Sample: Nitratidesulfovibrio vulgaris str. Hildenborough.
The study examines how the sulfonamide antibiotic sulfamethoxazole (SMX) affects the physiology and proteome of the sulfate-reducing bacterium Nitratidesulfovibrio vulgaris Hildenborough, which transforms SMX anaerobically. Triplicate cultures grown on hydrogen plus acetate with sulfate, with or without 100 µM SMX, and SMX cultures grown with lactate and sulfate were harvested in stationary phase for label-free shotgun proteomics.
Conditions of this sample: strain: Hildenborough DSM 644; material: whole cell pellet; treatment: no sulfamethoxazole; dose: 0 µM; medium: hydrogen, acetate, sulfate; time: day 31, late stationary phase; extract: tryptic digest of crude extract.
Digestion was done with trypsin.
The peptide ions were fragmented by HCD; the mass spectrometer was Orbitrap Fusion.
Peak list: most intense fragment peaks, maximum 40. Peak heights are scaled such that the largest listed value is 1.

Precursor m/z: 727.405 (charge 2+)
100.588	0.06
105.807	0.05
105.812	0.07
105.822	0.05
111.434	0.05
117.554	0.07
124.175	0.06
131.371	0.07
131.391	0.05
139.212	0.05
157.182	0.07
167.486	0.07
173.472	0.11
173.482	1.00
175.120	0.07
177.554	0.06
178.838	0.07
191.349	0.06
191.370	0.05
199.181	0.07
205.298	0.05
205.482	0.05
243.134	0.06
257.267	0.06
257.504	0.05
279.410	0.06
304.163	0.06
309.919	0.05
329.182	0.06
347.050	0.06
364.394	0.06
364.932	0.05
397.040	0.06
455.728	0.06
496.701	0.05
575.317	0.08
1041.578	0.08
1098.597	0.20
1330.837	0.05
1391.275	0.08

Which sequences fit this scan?
1) ELIGPLQQALSER 99%

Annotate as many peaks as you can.
y1	175.120
y2	304.163
y5	575.317
y9	1041.578
y10	1098.597
b2	243.134

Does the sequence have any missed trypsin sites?
No, none.

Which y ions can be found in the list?
y1, y2, y5, y9 and y10.